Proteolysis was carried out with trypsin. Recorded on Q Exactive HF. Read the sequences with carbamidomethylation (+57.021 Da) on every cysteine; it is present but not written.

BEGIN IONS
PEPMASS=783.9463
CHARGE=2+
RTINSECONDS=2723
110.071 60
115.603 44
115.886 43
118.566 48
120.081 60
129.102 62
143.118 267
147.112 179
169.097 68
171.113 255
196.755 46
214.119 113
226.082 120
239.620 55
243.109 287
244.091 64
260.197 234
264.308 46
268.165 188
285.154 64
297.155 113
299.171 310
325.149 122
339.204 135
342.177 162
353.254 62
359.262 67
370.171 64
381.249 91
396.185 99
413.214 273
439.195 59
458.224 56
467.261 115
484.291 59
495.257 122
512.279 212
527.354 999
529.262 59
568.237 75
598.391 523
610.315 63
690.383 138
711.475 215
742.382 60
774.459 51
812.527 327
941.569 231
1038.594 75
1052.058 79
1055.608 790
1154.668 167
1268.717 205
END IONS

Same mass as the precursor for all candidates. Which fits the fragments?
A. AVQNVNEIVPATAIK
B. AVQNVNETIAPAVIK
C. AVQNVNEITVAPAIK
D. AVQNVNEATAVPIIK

Answer: B
The b and y ion matches total 11 for A, 15 for B, 12 for C and 11 for D.

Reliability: secure, 99%
Interpreted peaks:
| m/z | ion |
|---|---|
| 147.112 | y1 |
| 260.197 | y2 |
| 359.262 | y3 |
| 527.354 | y5 |
| 598.391 | y6 |
| 711.475 | y7 |
| 812.527 | y8 |
| 941.569 | y9 |
| 1055.608 | y10 |
| 1154.668 | y11 |
| 1268.717 | y12 |
| 171.113 | b2 |
| 299.171 | b3 |
| 413.214 | b4 |
| 512.279 | b5 |
| 129.102 | y1-H2O |
| 690.383 | y13-NH3++ |
| 396.185 | b4-NH3 |
| 495.257 | b5-NH3 |
| 143.118 | a2 |
| 169.097 | int. AP |
| 214.119 | int. NV |
| 226.082 | int. NE-H2O |
| 243.109 | int. QN |
| 244.091 | int. NE |
| 268.165 | int. PAV |
| 339.204 | int. APAV |
| 342.177 | int. VQN |
| 381.249 | int. PAVI |
| 458.224 | int. NETI |